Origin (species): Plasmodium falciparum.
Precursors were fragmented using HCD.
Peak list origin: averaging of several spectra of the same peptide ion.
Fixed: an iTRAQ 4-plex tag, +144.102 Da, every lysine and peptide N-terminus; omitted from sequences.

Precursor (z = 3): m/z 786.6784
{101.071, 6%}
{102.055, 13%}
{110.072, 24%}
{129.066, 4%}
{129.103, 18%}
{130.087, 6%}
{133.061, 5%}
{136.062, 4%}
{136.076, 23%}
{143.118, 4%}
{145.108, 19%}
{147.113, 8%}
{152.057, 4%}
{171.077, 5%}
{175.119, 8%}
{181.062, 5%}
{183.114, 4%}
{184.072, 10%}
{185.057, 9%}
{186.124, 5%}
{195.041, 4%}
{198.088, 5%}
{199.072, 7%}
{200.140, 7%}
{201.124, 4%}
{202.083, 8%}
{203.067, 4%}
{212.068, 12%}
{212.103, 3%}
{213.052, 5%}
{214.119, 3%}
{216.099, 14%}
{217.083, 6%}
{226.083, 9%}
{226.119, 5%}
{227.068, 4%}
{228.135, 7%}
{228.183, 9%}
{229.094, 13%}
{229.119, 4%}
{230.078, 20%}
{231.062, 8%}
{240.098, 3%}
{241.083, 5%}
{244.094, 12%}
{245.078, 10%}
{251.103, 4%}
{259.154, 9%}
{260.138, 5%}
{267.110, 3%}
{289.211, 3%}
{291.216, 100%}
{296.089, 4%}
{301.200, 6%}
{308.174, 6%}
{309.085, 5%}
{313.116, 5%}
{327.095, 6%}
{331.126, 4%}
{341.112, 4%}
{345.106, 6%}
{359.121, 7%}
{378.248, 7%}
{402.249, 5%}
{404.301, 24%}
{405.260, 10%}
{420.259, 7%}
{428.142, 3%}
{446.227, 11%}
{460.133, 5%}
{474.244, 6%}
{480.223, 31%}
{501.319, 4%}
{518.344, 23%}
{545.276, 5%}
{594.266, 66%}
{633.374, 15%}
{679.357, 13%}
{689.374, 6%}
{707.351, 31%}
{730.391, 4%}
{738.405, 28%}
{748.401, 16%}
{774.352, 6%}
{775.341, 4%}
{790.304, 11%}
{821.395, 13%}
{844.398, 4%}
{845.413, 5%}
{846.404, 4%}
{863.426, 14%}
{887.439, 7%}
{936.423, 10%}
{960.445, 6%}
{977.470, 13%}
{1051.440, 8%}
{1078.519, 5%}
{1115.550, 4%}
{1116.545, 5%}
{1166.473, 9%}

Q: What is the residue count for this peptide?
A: A total of 18 residues.

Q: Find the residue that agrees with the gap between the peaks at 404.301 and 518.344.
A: Taking the difference yields 114.043, in agreement with asparagine (N), residue mass 114.043.

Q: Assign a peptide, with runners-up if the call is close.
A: YGDNINDDDNTNDDDNIK
Estimated confidence: secure, 99%

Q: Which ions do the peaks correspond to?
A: immonium Y (136.076), whole tag (145.108), int(NT-18) (198.088), int(NI-28) (200.140), int(DN-28) (202.083), int(DD-28) (203.067), int(NT) (216.099), int(NI) (228.135), int(DN) (230.078), int(DD) (231.062), y1 (291.216), b1 (308.174), int(DNT-18) (313.116), int(DNT) (331.126), int(NDD) (345.106), y2 (404.301), int(NDDD) (460.133), b3 (480.223), y3-17 (501.319), y3 (518.344), b4 (594.266), y4 (633.374), a5 (679.357), b5 (707.351), y5-18 (730.391), y5 (748.401), b6 (821.395), y6-18 (845.413), y6-17 (846.404), y6 (863.426), b7 (936.423), y7-17 (960.445), y7 (977.470), b8 (1051.440), y8 (1078.519), b9 (1166.473)

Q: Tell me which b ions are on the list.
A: b1, b3, b4, b5, b6, b7, b8 and b9.